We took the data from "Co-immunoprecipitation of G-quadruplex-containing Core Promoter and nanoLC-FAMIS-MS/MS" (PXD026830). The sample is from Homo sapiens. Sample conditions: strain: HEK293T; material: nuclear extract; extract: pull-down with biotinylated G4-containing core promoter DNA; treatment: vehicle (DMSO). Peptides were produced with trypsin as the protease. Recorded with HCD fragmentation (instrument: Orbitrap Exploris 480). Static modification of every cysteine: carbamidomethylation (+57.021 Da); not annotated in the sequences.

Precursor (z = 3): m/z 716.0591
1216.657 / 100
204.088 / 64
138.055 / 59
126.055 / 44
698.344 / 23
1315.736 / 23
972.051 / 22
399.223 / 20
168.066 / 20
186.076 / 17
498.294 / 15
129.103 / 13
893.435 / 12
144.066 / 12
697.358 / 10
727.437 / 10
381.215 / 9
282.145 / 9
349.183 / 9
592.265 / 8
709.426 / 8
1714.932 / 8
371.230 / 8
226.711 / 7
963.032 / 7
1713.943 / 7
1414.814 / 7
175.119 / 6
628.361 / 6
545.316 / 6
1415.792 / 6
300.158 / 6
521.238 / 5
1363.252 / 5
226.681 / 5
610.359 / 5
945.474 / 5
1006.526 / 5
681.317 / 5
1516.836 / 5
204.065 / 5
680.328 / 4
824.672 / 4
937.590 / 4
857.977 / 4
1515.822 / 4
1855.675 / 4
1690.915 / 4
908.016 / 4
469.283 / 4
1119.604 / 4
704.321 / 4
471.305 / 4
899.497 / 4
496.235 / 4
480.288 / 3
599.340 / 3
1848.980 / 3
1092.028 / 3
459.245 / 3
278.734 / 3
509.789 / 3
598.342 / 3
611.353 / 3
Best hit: KTPTTVVPLISTIAGDSSR and O-linked sugar of composition HexNAc1 (+203.079 Da), position not fixed by the fragments
Chance of being right: 0.90
Observed mass: 2145.155 Da
Annotation:
1216.657: y(12)
204.088: HexNAc
138.055: HexNAc fragment
1315.736: y(13)
972.051: Y0^2
399.223: int PTTV
168.066: HexNAc-2H2O
186.076: HexNAc-H2O
498.294: int PTTVV
893.435: y(9)
144.066: HexNAc fragment
727.437: b(7)
282.145: int TPT-H2O
349.183: y(3)
592.265: y(6)
709.426: b(7)-H2O
1714.932: y(17) iso1
1713.943: y(17)
1414.814: y(14)
175.119: y(1)
628.361: b(6)
300.158: int TPT
521.238: y(5)
610.359: b(6)-H2O
1006.526: y(10)
1516.836: y(15) iso1
937.590: b(9)
1515.822: y(15)
469.283: b(9)^2
1119.604: y(11)
899.497: y(18)-NH3^2
611.353: b(12)-NH3^2